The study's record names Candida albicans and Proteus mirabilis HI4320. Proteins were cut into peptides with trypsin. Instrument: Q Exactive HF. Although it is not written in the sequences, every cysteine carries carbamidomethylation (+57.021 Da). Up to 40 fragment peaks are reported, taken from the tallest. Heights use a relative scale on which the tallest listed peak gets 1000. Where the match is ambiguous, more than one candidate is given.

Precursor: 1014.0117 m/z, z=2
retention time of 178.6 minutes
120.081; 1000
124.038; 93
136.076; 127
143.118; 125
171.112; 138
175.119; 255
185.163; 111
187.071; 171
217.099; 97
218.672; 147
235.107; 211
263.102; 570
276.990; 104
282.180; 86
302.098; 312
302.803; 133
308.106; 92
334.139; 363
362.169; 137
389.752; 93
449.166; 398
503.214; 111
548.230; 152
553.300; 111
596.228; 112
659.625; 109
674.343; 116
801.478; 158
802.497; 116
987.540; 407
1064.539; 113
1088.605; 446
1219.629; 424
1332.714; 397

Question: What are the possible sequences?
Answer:
  FDADFVLMTGELSALIER (99%)

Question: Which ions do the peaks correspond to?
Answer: 120.081 [Imm-F], 263.102 [b2], 1088.605 [y10], 1219.629 [y11], 987.540 [y9], 449.166 [b4], 1332.714 [y12], 334.139 [b3], 302.098 [internal-DAD], 175.119 [y1], 235.107 [a2], 187.071 [internal-DA], 801.478 [y7], 362.169 [internal-DFV], 596.228 [b5]

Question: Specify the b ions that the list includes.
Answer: b2, b3, b4 and b5.

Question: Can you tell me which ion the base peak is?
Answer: The peak at m/z 120.081 comes from Imm-F, that is, the immonium ion of phenylalanine.